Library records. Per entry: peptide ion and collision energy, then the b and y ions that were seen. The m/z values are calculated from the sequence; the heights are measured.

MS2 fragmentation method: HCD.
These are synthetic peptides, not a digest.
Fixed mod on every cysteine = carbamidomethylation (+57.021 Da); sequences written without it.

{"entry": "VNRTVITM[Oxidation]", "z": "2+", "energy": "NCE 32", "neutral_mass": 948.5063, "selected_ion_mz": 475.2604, "mz": [166.053, 214.119, 267.101, 342.214, 370.220, 380.185, 471.267, 570.336, 683.420, 736.402, 784.468, 850.445], "abundance": [100, 2, 52, 2, 6, 3, 9, 34, 45, 3, 15, 4], "assignment": ["y1", "b2", "y2", "b6++", "b3", "y3", "b4", "b5", "b6", "y6", "b7", "y7"]}

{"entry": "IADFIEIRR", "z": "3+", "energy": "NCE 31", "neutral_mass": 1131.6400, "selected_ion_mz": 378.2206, "mz": [175.119, 185.128, 222.656, 287.177, 331.220, 343.719, 417.253, 444.304, 474.767, 510.285, 573.347, 686.431], "abundance": [20, 5, 10, 2, 1, 7, 79, 4, 51, 100, 7, 3], "assignment": ["y1", "b2", "y3++", "y4++", "y2", "y5++", "y6++", "y3", "y7++", "y8++", "y4", "y5"]}

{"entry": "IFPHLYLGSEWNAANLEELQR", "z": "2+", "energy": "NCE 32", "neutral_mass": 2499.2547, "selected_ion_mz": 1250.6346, "mz": [175.119, 261.160, 303.178, 358.213, 416.262, 495.271, 545.304, 608.355, 674.347, 771.419, 787.431, 884.503, 901.474, 941.524, 972.511, 1043.548, 1072.032, 1099.549, 1120.558, 1157.591, 1194.093, 1343.670, 1457.721, 1472.713, 1559.745, 1599.795, 1616.766, 1713.838, 1729.850, 1892.914], "abundance": [21, 22, 12, 5, 20, 52, 26, 53, 16, 39, 12, 24, 21, 9, 24, 22, 19, 3, 89, 30, 10, 55, 5, 18, 26, 9, 100, 6, 56, 63], "assignment": ["y1", "b2", "y2", "b3", "y3", "b4", "y4", "b5", "y5", "b6", "y6", "b7", "y7", "b8", "y8", "y9", "y18++", "b19++", "y19++", "y10", "y20++", "y11", "b12", "y12", "y13", "b14", "y14", "b15", "y15", "y16"]}

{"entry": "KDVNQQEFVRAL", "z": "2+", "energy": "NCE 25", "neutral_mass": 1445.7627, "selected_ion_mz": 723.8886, "mz": [244.129, 343.198, 359.240, 457.241, 458.309, 585.299, 605.377, 622.823, 658.341, 734.420, 862.478, 989.469, 990.537, 1088.537, 1104.580, 1203.648, 1318.675], "abundance": [48, 62, 100, 19, 33, 33, 67, 100, 86, 52, 71, 33, 81, 43, 76, 52, 81], "assignment": ["b2", "b3", "y3", "b4", "y4", "b5", "y5", "b10++", "b11++", "y6", "y7", "b8", "y8", "b9", "y9", "y10", "y11"]}

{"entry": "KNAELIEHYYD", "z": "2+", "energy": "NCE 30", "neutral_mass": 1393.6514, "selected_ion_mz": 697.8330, "mz": [297.108, 314.182, 443.225, 460.171, 468.251, 549.783, 556.309, 597.230, 631.314, 669.393, 726.273, 798.436, 839.357, 935.495, 952.441, 1081.484, 1098.558, 1152.521, 1266.564], "abundance": [20, 4, 6, 8, 100, 51, 8, 18, 22, 8, 12, 33, 12, 37, 10, 8, 12, 10, 16], "assignment": ["y2", "b3", "b4", "y3", "b8++", "b9++", "b5", "y4", "b10++", "b6", "y5", "b7", "y6", "b8", "y7", "y8", "b9", "y9", "y10"]}

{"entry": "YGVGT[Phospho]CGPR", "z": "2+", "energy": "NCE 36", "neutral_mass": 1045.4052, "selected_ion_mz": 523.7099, "mz": [175.119, 221.092, 272.172, 329.193, 413.668, 489.224, 727.259, 883.349], "abundance": [29, 100, 38, 34, 5, 63, 19, 21], "assignment": ["y1", "b2", "y2", "y3", "y7++", "y4", "y6", "y8"]}

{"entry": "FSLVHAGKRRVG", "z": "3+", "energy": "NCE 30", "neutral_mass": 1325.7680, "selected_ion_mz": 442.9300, "mz": [235.108, 372.235, 440.765, 490.299, 546.841, 590.357], "abundance": [8, 5, 33, 44, 67, 100], "assignment": ["b2", "y7++", "y8++", "y9++", "y10++", "y11++"]}

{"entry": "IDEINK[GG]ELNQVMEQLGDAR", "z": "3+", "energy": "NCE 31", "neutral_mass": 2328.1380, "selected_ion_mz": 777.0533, "mz": [175.119, 229.118, 246.156, 358.161, 361.183, 418.204, 460.219, 471.245, 531.289, 535.280, 573.782, 585.288, 592.301, 656.331, 659.347, 687.346, 705.865, 771.385, 788.390, 827.426, 872.936, 919.430, 929.957, 956.468, 986.499, 1018.499, 1042.502, 1051.021, 1069.552, 1108.534, 1146.557, 1183.595, 1260.600, 1311.654, 1373.684, 1410.722, 1502.727], "abundance": [6, 28, 41, 40, 5, 34, 3, 8, 23, 1, 1, 5, 8, 18, 29, 2, 5, 5, 48, 9, 9, 100, 10, 9, 3, 31, 2, 3, 9, 3, 8, 4, 7, 4, 3, 2, 2], "assignment": ["y1", "b2", "y2", "b3", "y3", "y4", "y8++", "b4", "y5", "b8++", "y10++", "b5", "b9++", "b10++", "y6", "y12++", "b11++", "b12++", "y7", "b6", "y14++", "y8", "y15++", "b7", "y16++", "y9", "b17++", "y17++", "b8", "y18++", "y10", "b9", "y11", "b10", "y12", "b11", "y13"]}

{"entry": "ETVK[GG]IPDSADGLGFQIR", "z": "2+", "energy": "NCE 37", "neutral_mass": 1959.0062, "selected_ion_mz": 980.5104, "mz": [175.119, 231.098, 288.203, 416.262, 453.246, 563.330, 572.304, 620.352, 790.457, 905.484, 976.521, 1063.553, 1178.580, 1275.633, 1388.717, 1630.855], "abundance": [11, 5, 2, 2, 3, 1, 4, 5, 71, 5, 4, 36, 6, 100, 13, 2], "assignment": ["y1", "b2", "y2", "y3", "y8++", "y4", "b4", "y5", "y7", "y8", "y9", "y10", "y11", "y12", "y13", "y14"]}